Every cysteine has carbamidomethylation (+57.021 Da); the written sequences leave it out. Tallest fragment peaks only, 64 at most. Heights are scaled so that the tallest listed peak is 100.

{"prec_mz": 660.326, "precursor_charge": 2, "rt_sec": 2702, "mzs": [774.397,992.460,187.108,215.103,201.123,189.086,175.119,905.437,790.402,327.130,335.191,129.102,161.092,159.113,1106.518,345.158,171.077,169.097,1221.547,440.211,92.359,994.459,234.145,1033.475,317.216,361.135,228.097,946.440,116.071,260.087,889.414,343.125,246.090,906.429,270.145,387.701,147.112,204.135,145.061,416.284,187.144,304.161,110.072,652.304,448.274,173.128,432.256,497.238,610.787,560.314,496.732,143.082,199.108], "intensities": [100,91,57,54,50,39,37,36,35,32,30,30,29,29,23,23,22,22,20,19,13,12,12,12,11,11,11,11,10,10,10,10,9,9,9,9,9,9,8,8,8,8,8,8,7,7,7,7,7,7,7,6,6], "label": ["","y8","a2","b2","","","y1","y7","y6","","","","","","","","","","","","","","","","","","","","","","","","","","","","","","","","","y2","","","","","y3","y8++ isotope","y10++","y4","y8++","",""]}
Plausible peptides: {"VDISDETQKER": "confident, 99%"}
Formula: C53H90N16O23
Calculated mass: 1318.6365 Da
Explained intensity: 33%
Backbone bonds with an ion: 9 of 10
Precursor neutral mass: 1318.637 Da
Order not shown by the fragments: E6-T7

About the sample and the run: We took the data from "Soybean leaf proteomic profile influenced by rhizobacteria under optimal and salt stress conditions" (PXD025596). The material is from Glycine max. Sample conditions: material: leaf; setting: growth chamber, vermiculite; time: 28 days after planting. Protease used: trypsin. Data were collected on Q Exactive HF.